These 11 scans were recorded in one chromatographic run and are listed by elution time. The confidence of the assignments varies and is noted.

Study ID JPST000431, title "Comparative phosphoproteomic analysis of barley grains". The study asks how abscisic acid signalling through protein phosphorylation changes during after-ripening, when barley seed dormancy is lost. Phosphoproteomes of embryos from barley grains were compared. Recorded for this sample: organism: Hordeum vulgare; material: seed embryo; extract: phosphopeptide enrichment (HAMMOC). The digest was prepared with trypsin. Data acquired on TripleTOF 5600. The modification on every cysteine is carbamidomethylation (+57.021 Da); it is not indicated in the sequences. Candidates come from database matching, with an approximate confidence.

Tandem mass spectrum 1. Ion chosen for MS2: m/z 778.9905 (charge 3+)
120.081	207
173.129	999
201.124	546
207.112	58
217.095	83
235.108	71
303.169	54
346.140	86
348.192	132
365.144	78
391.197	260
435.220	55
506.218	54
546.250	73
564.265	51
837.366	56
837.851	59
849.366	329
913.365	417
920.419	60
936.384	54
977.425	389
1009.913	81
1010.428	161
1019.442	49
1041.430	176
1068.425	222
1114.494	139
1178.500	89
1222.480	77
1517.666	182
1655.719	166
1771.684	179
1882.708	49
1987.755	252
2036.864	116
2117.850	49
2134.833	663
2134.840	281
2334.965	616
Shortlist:
* TVFSESS(+79.97)PELHGAPM(+15.99)YDSER (0.80)
* TVFSES(+79.97)SPELHGAPM(+15.99)YDSER (0.20)
The site of the modification is ambiguous.
Observed mass: 2333.950 Da
Matched peaks, taking the likeliest candidate:
120.081	207	imm(F)
173.129	999	a2
201.124	546	b2
207.112	58	internal-FS-CO
217.095	83	internal-FS-H2O
235.108	71	internal-FS
303.169	54	none
346.140	86	none
348.192	132	b3
365.144	78	none
391.197	260	y3
435.220	55	b4
506.218	54	y4
546.250	73	b5-H2O
564.265	51	b5
837.366	56	y15-H3PO4^2
837.851	59	none
849.366	329	y7-CH4SO
913.365	417	y7
920.419	60	none
936.384	54	none
977.425	389	y9-CH4SO
1009.913	81	none
1010.428	161	none
1019.442	49	none
1041.430	176	y9
1068.425	222	none
1114.494	139	y10-CH4SO
1178.500	89	y10
1222.480	77	none
1517.666	182	y13
1655.719	166	none
1771.684	179	y15
1882.708	49	y16-H2O
1987.755	252	y17
2036.864	116	y18-H3PO4
2117.850	49	y18-NH3
2134.833	663	none
2134.840	281	y18
2334.965	616	p

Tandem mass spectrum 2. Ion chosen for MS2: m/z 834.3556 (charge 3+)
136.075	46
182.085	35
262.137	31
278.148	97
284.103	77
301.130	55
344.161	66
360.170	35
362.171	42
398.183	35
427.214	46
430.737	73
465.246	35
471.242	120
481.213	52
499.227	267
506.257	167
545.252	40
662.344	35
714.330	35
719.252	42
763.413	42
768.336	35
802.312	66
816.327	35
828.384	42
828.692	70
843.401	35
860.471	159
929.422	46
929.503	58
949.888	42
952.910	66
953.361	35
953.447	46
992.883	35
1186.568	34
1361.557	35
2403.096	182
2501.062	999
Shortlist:
* TPYHPMMDEDGSLS(+79.97)PTRPFDK (0.90)
Mods: phosphorylation on S14
Theoretical neutral mass: 2500.0440 Da
Explained intensity: 60%
Observed mass: 2500.045 Da
Matched peaks:
136.075	46	imm(Y)
182.085	35	none
262.137	31	y2
278.148	97	none
284.103	77	none
301.130	55	none
344.161	66	b3-H2O
360.170	35	none
362.171	42	b3
398.183	35	internal-PYH
427.214	46	none
430.737	73	y7^2
465.246	35	y8-H3PO4^2
471.242	120	none
481.213	52	b4-H2O
499.227	267	b4
506.257	167	y4
545.252	40	none
662.344	35	none
714.330	35	none
719.252	42	none
763.413	42	y6
768.336	35	none
802.312	66	none
816.327	35	none
828.384	42	none
828.692	70	p-NH3^3
843.401	35	none
860.471	159	y7
929.422	46	none
929.503	58	none
949.888	42	none
952.910	66	none
953.361	35	none
953.447	46	none
992.883	35	none
1186.568	34	none
1361.557	35	none
2403.096	182	none
2501.062	999	p

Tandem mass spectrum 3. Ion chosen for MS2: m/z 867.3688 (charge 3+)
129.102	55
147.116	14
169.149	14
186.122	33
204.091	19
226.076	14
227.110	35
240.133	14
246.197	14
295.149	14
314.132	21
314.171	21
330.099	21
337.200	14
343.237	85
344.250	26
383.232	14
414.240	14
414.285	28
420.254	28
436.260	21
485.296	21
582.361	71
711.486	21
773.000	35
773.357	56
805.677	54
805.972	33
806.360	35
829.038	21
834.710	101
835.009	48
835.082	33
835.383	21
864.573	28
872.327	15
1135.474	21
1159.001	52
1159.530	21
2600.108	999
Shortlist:
* GKPESSSSSSGDES(+79.97)DEDEKPAAPVK (0.10)
* GKPES(+79.97)SSSSSGDESDEDEKPAAPVK (0.10)
* GKPESS(+79.97)SSSSGDESDEDEKPAAPVK (0.10)
* GKPESSS(+79.97)SSSGDESDEDEKPAAPVK (0.05)
The site of the modification is ambiguous.
Observed mass: 2599.085 Da
Matched peaks, taking the likeliest candidate:
129.102	55	y1-H2O
147.116	14	none
169.149	14	none
186.122	33	b2
204.091	19	none
226.076	14	none
227.110	35	none
240.133	14	none
246.197	14	none
295.149	14	none
314.132	21	none
314.171	21	none
330.099	21	none
337.200	14	none
343.237	85	y3
344.250	26	none
383.232	14	none
414.240	14	none
414.285	28	none
420.254	28	y8^2
436.260	21	none
485.296	21	none
582.361	71	y6
711.486	21	none
773.000	35	none
773.357	56	none
805.677	54	none
805.972	33	none
806.360	35	none
829.038	21	none
834.710	101	p-H3PO4^3
835.009	48	none
835.082	33	none
835.383	21	none
864.573	28	none
872.327	15	none
1135.474	21	none
1159.001	52	y23-H3PO4^2
1159.530	21	none
2600.108	999	none

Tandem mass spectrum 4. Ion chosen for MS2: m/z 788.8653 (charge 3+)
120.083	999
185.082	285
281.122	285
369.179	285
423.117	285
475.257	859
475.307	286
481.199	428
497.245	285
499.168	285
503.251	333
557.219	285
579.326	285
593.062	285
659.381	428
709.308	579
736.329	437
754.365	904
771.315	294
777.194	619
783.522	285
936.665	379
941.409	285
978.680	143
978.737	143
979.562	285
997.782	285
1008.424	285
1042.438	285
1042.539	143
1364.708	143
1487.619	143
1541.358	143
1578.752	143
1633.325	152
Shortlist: no confident match
Observed mass: 2363.574 Da

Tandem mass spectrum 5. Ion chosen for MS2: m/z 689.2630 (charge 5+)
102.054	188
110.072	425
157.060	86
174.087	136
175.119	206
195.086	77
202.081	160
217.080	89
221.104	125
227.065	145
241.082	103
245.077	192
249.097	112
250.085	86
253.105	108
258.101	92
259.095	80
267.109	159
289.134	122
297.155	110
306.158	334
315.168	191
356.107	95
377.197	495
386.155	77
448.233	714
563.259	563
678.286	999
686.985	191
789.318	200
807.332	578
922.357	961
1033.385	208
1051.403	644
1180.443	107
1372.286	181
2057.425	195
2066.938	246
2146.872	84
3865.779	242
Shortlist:
* NSIAGHGHDHDHGQDTGGS(+79.97)NSTEEDEDDAAMR (0.30)
* NSIAGHGHDHDHGQDTGGSNS(+79.97)TEEDEDDAAMR (0.30)
* NSIAGHGHDHDHGQDT(+79.97)GGSNSTEEDEDDAAMR (0.20)
* NSIAGHGHDHDHGQDTGGSNST(+79.97)EEDEDDAAMR (0.10)
The site of the modification is ambiguous.
Observed mass: 3441.279 Da
Matched peaks, taking the likeliest candidate:
102.054	188	imm(E)
110.072	425	imm(H)
157.060	86	none
174.087	136	a2
175.119	206	y1
195.086	77	internal-GH
202.081	160	b2
217.080	89	internal-DT
221.104	125	none
227.065	145	internal-ED-H2O
241.082	103	none
245.077	192	internal-ED
249.097	112	none
250.085	86	none
253.105	108	none
258.101	92	none
259.095	80	none
267.109	159	none
289.134	122	y2-NH3
297.155	110	b3-H2O
306.158	334	y2
315.168	191	b3
356.107	95	none
377.197	495	y3
386.155	77	none
448.233	714	y4
563.259	563	y5
678.286	999	y6
686.985	191	none
789.318	200	y7-H2O
807.332	578	y7
922.357	961	y8
1033.385	208	y9-H2O
1051.403	644	y9
1180.443	107	y10
1372.286	181	none
2057.425	195	none
2066.938	246	none
2146.872	84	none
3865.779	242	none

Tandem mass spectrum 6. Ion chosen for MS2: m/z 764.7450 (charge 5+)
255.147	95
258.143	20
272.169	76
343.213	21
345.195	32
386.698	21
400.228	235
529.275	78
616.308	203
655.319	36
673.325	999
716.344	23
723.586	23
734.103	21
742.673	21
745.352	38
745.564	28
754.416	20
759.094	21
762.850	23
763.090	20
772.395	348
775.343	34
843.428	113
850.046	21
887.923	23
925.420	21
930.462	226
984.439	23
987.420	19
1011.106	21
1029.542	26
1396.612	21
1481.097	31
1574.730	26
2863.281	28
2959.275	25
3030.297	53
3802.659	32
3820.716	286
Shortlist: no confident match
Observed mass: 3818.689 Da

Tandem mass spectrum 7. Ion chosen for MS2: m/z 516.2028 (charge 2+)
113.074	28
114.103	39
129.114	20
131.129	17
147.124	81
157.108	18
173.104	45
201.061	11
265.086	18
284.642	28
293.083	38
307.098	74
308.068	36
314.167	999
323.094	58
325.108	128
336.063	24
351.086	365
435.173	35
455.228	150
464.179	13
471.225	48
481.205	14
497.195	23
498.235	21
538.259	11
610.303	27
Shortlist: no reliable match
Observed mass: 1030.391 Da

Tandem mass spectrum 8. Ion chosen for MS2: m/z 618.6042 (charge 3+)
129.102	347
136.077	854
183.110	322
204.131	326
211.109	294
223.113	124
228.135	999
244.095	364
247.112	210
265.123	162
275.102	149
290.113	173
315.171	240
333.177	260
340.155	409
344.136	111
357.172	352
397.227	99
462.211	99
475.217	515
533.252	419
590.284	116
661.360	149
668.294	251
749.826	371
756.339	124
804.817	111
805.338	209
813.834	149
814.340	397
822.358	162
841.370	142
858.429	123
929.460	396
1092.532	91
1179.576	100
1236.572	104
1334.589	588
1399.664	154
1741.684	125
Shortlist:
* LNEYGSYAS(+79.97)QKAEEGK (0.99)
Mods: phosphorylation on S9
Theoretical neutral mass: 1852.7880 Da
Explained intensity: 59%
Observed mass: 1852.791 Da
Matched peaks:
129.102	347	y1-H2O
136.077	854	imm(Y)
183.110	322	none
204.131	326	y2
211.109	294	b2-NH3
223.113	124	none
228.135	999	b2
244.095	364	none
247.112	210	none
265.123	162	none
275.102	149	none
290.113	173	none
315.171	240	y3-H2O
333.177	260	y3
340.155	409	b3-NH3
344.136	111	none
357.172	352	b3
397.227	99	none
462.211	99	y4
475.217	515	none
533.252	419	y5
590.284	116	y11-H3PO4^2
661.360	149	y6
668.294	251	none
749.826	371	none
756.339	124	none
804.817	111	y14-H2O^2
805.338	209	y14-NH3^2
813.834	149	y14^2
814.340	397	none
822.358	162	none
841.370	142	none
858.429	123	y8-H3PO4
929.460	396	y9-H3PO4
1092.532	91	y10-H3PO4
1179.576	100	y11-H3PO4
1236.572	104	y12-H3PO4
1334.589	588	none
1399.664	154	y13-H3PO4
1741.684	125	none

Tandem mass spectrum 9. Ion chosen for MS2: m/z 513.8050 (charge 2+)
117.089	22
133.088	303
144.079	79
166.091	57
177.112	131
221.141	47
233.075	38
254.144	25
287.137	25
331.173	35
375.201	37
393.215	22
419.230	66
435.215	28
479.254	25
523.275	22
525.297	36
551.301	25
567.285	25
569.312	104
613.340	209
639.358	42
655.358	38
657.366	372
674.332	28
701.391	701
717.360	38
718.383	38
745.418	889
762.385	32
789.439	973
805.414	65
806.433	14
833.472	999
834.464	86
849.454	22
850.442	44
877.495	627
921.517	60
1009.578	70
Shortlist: none found
Observed mass: 1025.595 Da

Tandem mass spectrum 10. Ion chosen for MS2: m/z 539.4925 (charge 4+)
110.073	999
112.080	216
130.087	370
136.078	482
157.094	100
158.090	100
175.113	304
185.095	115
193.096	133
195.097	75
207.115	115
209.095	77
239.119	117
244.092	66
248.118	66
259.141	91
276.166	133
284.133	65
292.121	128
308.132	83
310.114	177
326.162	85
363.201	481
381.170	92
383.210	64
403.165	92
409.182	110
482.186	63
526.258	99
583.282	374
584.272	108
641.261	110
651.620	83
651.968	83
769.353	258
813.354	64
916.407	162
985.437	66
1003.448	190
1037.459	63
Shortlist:
* TTTAHGDVMTHSFGEGYSTR (0.90)
Mods: none
Theoretical neutral mass: 2153.9436 Da
Explained intensity: 62%
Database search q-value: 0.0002
Observed mass: 2153.941 Da
Matched peaks:
110.073	999	imm(H)
112.080	216	none
130.087	370	none
136.078	482	imm(Y)
157.094	100	none
158.090	100	y1-NH3
175.113	304	none
185.095	115	b2-H2O
193.096	133	none
195.097	75	none
207.115	115	none
209.095	77	none
239.119	117	none
244.092	66	internal-GEG
248.118	66	none
259.141	91	y2-NH3
276.166	133	y2
284.133	65	none
292.121	128	none
308.132	83	none
310.114	177	internal-HGD
326.162	85	none
363.201	481	y3
381.170	92	none
383.210	64	none
403.165	92	internal-GDVM
409.182	110	internal-HGDV
482.186	63	none
526.258	99	y4
583.282	374	y5
584.272	108	none
641.261	110	none
651.620	83	y18^3
651.968	83	none
769.353	258	y7
813.354	64	y15-H2O^2
916.407	162	y8
985.437	66	y9-H2O
1003.448	190	y9
1037.459	63	none

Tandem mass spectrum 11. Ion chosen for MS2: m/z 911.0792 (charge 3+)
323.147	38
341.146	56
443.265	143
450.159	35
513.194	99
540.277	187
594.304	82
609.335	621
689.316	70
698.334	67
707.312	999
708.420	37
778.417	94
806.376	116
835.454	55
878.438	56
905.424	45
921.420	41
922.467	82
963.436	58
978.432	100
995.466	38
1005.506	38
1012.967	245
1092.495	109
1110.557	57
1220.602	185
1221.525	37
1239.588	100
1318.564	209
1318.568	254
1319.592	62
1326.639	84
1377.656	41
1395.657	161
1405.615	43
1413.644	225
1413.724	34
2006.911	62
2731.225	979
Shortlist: unassigned
Observed mass: 2730.216 Da